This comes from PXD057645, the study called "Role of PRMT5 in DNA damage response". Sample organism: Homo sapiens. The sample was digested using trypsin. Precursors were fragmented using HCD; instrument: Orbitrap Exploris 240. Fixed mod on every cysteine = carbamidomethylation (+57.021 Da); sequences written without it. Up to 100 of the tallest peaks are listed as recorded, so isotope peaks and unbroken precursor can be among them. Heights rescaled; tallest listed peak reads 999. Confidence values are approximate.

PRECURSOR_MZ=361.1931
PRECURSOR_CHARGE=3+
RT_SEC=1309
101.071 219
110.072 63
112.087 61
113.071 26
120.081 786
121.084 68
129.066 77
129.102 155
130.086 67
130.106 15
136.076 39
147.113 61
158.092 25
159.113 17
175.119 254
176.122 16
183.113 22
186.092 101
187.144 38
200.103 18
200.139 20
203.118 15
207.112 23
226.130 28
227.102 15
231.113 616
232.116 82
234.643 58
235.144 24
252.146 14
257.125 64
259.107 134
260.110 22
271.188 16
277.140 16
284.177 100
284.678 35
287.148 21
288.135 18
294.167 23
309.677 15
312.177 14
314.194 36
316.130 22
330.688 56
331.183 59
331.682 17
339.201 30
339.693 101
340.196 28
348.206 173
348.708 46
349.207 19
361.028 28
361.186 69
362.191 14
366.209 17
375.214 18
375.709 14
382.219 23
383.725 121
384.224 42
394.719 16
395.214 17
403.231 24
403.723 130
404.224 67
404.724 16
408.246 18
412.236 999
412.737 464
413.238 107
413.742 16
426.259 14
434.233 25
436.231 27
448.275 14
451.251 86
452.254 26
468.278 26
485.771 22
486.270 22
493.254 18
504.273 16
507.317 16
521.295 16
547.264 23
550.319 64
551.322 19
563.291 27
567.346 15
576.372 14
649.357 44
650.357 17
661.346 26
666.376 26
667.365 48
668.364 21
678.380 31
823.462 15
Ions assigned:
ion	m/z
y1 +R	175.119
y3 +HR	468.278
y3++	234.643
y4 +V	567.346
y4++	284.177
y5++ +Q	348.206
y6++ +A	383.725
y7 +G	823.462
y7++	412.236
y8++ +F	485.771
b2 +[Gln->pyro-Glu]-QF	259.107
b3 +G	316.130
y1-NH3	158.092
y2-NH3	314.194
y3-NH3	451.251
y3-NH3++	226.130
y4-NH3	550.319
y5-NH3	678.380
y5-NH3++	339.693
y6-NH3++	375.214
y7-NH3++	403.723
a2	231.113
a3	288.135
int. GA	129.066
int. AQ	200.103
int. GAQ	257.125
int. HR	294.167
int. AQVH	436.231
int. QVHR	521.295
immonium Q	101.071
immonium H	110.072
immonium R-NH3	112.087
immonium F	120.081
immonium F 13C	121.084
y1 13C	176.122
a2 13C	232.116
y3++ 13C	235.144
b2 13C	260.110
y4++ 13C	284.678
y5-NH3++ 13C	340.196
y5++ 13C	348.708
y5++ 13C2	349.207
y6++ 13C	384.224
y7-NH3++ 13C	404.224
y7-NH3++ 13C2	404.724
y7++ 13C	412.737
y7++ 13C2	413.238
y7++ 13C3	413.742
y3-NH3 13C	452.254
y8++ 13C	486.270
y4-NH3 13C	551.322
Sequence: [Gln->pyro-Glu]-QFGAQVHRR (confidence 99%)
Modifications: cyclisation to pyroglutamate on the N-terminus
Calculated mass: 1080.5577 Da
Error: -0.2 ppm
Bonds covered: 7 of 8
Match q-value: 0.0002
Species: Homo sapiens
Neutral mass: 1080.557 Da
Residues whose order the peaks leave open: H7-R8